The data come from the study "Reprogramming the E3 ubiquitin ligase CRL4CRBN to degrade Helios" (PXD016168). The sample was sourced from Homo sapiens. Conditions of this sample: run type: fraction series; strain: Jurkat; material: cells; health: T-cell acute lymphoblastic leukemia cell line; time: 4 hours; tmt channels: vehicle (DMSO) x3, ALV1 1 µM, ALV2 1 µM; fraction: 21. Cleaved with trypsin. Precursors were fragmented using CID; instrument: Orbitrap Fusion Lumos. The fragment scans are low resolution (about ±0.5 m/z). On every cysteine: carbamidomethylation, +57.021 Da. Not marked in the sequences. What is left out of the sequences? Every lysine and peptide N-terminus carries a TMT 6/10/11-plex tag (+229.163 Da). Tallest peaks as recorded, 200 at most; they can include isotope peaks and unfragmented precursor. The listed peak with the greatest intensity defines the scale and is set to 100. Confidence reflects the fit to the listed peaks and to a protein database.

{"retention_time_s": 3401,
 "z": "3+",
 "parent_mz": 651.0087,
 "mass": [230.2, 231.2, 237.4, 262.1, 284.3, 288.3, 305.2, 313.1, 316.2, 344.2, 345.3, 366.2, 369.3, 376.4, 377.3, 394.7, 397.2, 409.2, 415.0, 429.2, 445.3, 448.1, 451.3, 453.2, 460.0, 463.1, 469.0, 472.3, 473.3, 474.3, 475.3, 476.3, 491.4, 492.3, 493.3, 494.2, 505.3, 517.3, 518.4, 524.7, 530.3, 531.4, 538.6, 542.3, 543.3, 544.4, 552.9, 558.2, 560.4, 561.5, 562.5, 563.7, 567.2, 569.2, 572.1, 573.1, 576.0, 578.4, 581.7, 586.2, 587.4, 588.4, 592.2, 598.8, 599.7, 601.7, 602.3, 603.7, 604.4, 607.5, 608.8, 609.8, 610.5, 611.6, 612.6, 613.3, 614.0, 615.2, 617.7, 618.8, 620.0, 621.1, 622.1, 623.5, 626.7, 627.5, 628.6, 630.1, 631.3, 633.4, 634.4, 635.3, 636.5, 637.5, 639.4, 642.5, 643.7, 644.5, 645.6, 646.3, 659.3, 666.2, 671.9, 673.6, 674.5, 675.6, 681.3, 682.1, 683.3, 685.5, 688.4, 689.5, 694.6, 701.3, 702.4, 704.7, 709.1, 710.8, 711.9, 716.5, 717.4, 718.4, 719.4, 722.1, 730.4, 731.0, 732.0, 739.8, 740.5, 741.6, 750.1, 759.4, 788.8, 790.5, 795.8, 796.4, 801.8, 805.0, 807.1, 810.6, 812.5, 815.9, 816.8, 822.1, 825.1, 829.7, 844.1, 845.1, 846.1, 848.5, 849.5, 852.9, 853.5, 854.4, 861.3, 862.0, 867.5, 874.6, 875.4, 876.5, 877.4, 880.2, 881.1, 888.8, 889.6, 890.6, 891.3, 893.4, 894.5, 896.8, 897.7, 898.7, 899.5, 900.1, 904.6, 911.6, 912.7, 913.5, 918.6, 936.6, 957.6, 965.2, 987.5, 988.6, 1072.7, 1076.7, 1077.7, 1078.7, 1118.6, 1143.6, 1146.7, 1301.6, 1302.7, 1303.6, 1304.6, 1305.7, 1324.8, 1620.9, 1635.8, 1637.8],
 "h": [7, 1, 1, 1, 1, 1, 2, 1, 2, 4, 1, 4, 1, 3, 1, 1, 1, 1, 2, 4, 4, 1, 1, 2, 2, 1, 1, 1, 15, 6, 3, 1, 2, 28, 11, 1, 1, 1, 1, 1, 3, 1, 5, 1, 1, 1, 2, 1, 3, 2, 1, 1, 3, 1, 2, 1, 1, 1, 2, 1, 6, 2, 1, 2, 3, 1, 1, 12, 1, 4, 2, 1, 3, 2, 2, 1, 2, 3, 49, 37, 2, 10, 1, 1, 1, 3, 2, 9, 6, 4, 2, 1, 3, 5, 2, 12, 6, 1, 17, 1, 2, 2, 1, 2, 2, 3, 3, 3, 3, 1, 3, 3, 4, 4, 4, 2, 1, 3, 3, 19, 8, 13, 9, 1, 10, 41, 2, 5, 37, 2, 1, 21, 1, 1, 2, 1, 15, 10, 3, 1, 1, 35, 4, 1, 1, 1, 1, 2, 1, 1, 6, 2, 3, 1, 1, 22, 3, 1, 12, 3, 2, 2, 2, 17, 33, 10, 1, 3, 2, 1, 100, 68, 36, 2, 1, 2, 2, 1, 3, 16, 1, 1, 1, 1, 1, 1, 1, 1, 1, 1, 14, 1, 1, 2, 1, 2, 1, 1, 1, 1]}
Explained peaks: 344.2 -> b1, 445.3 -> a2, 473.3 -> b2, 492.3 -> y4, 493.3 -> y4 iso1, 530.3 -> b3, 531.4 -> b3 iso1, 538.6 -> y7 2+, 587.4 -> b4, 588.4 -> b4 iso1, 617.7 -> b7 2+, 621.1 -> y5, 622.1 -> y5 iso1, 716.5 -> b5, 717.4 -> b5 iso1, 718.4 -> y6, 730.4 -> b9 2+, 815.9 -> b11 2+, 888.8 -> b12 2+
What it could be:
1. NEGGECKPEGLFR	0.99
Mods: only the fixed ones | Precursor mass error: +0.4 ppm | Matched intensity: 22% | Bonds covered: 11 of 12 | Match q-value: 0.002 | From protein: Mitotic checkpoint serine/threonine-protein kinase BUB1 (BUB1, O43683) | Location: 1008-1020 | Taxon: Homo sapiens